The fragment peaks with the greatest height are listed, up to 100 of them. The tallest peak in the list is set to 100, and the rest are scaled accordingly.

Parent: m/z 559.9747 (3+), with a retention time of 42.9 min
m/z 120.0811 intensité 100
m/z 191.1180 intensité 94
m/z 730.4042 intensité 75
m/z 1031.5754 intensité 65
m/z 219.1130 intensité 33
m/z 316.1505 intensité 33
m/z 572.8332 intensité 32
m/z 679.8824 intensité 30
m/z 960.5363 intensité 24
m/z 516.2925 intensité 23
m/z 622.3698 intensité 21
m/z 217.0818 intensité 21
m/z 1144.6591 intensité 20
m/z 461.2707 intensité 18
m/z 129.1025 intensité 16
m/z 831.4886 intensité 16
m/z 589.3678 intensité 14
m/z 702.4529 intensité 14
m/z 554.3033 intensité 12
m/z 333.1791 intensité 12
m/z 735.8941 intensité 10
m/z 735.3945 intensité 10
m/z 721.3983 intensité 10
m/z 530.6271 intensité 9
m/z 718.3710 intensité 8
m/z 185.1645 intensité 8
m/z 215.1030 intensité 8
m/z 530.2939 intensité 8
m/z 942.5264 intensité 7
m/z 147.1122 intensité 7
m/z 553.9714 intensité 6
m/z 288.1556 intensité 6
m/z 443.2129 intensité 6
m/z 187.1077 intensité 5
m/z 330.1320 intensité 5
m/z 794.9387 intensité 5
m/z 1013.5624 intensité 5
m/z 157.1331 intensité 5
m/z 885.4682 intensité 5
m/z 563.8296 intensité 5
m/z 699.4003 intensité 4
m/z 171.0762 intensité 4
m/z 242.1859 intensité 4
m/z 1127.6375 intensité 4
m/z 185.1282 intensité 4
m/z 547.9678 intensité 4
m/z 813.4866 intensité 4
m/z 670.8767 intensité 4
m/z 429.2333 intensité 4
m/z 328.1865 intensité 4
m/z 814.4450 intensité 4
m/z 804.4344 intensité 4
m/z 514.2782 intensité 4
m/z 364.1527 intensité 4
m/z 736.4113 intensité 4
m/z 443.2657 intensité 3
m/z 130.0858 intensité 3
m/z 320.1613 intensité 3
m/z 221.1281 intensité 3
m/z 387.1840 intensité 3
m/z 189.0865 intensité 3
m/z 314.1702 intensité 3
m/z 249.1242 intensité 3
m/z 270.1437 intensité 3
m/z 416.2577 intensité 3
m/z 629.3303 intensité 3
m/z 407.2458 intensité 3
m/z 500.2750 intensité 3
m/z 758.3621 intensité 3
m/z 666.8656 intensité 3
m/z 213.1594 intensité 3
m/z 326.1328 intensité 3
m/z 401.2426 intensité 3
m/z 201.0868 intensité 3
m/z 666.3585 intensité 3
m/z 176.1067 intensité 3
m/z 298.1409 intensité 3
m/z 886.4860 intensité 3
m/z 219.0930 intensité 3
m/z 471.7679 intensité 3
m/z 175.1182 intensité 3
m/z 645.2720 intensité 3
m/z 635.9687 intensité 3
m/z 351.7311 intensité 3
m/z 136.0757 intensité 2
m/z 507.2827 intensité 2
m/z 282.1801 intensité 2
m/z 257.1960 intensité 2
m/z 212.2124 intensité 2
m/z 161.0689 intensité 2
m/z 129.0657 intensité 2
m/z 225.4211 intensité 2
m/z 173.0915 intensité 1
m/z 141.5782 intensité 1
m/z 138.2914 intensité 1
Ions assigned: y1 +K = 147.1122, y3 +GE = 333.1791, y4 +K = 461.2707, y5 +K = 589.3678, y6 +L = 702.4529, y6(2+) = 351.7311, y7 +E = 831.4886, y8 +E = 960.5363, y9 +A = 1031.5754, y9(2+) = 516.2925, y10 +I = 1144.6591, y10(2+) = 572.8332, y11(2+) +V = 622.3698, y12(2+) +D = 679.8824, y13(2+) +T = 730.4042, b2 +AF = 219.1130, b3 +T = 320.1613, b7 = 718.3710, y1-18 = 129.1025, y1-17 = 130.0858, y3-17 = 316.1505, y4-18 = 443.2657, y7-18 = 813.4866, y7-18(2+) = 407.2458, y8-18 = 942.5264, y8-18(2+) = 471.7679, y9-18 = 1013.5624, y9-18(2+) = 507.2827, y10-17 = 1127.6375, y10-18(2+) = 563.8296, y12-18(2+) = 670.8767, y13-18(2+) = 721.3983, y14-18(2+) = 794.9387, b6-18 = 629.3303, a2 = 191.1180, prec-18(3+) = 553.9714, prec-17(3+) = 554.3033, int. IA-28 = 157.1331, int. AE-28 = 173.0915, int. IA = 185.1282, int. VI-28 = 185.1645, int. DV-28 = 187.1077, int. TD-28 = 189.0865, int. AE = 201.0868, int. VI = 213.1594, int. DV = 215.1030, int. TD = 217.0818, int. FT-28 = 221.1281, int. LK = 242.1859, int. FT = 249.1242, int. KK = 257.1960, int. IAE = 314.1702, int. DVI = 328.1865, int. AEE = 330.1320, int. FTD = 364.1527, int. TDVI = 429.2333, int. IAEE = 443.2129, int. EELK = 500.2750, immonium F = 120.0811
What it could be:
1. AFTDVIAEELKKGEK, secure
Mods: none
Calculated monoisotopic mass: 1676.8985 Da
Precursor error: +2.2 ppm
Matched intensity: 86%
Cleavages seen: 12 of 14
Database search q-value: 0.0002
Neutral mass: 1676.902 Da
Residues the ladder does not order: A1-F2, G13-E14

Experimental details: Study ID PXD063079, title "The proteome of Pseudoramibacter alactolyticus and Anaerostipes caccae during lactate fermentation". The study covers Anaerostipes caccae and Pseudoramibacter alactolyticus. Proteomics of the chain-elongating bacteria Pseudoramibacter alactolyticus and Anaerostipes caccae grown on lactate with added acetate. For P. alactolyticus, the effect of leaving out acetate on the soluble proteome was also tested by comparing cultures grown on lactate with and without acetate. Digestion enzyme: trypsin. Spectra were acquired by HCD fragmentation; the instrument was Q Exactive.